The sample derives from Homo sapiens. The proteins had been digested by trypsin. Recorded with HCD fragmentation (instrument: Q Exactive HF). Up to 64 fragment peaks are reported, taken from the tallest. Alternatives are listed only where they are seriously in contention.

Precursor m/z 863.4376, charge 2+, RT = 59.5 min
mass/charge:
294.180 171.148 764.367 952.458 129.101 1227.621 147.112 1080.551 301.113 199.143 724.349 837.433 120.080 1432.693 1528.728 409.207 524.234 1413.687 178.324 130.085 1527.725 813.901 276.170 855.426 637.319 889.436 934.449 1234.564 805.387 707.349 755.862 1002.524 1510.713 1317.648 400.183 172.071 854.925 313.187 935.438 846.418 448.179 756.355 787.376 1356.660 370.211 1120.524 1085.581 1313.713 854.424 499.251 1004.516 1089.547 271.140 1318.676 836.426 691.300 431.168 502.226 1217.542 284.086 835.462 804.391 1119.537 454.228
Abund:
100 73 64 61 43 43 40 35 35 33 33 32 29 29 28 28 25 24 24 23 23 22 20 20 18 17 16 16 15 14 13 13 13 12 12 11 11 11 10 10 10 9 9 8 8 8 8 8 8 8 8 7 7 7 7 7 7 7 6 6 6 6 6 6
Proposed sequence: VVNGEFKDLSLDDFK (prob. 99%)
Elemental formula: C78H120N18O26; Theoretical neutral mass: 1724.8621 Da; Precursor error: -0.9 ppm; Share of listed intensity explained: 86%; Bonds covered: 14 of 14; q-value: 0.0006; From protein: Thioredoxin-dependent peroxide reductase, mitochondrial (PRDX3, P30048); Species: Homo sapiens; Precursor neutral mass: 1724.861 Da; Peptide ends: one end was not made by the enzyme
Fragment matches: y2 at 294.180 | a2 at 171.148 | y13++ at 764.367 | y8 at 952.458 | y1-H2O at 129.101 | y10 at 1227.621 | y1 at 147.112 | y9 at 1080.551 | internal NGE at 301.113 | b2 at 199.143 | y6 at 724.349 | y7 at 837.433 | Imm-F at 120.080 | b13 at 1432.693 | y13 isotope at 1528.728 | y3 at 409.207 | y4 at 524.234 | y12 at 1413.687 | y1-NH3 at 130.085 | y13 at 1527.725 | y14++ at 813.901 | y2-H2O at 276.170 | precursor-NH3++ isotope at 855.426 | y5 at 637.319 | b8 at 889.436 | y8-H2O at 934.449 | y14-NH3++ at 805.387 | y12++ at 707.349 | y13-NH3++ at 755.862 | b9 at 1002.524 | y13-NH3 at 1510.713 | internal VNGE at 400.183 | internal NG at 172.071 | precursor-NH3++ at 854.925 | b3 at 313.187 | y8-NH3 at 935.438 | internal NGEF at 448.179 | y11 at 1356.660 | b4 at 370.211 | precursor-H2O++ at 854.424 | b5 at 499.251 | b10 at 1089.547 | internal VNG at 271.140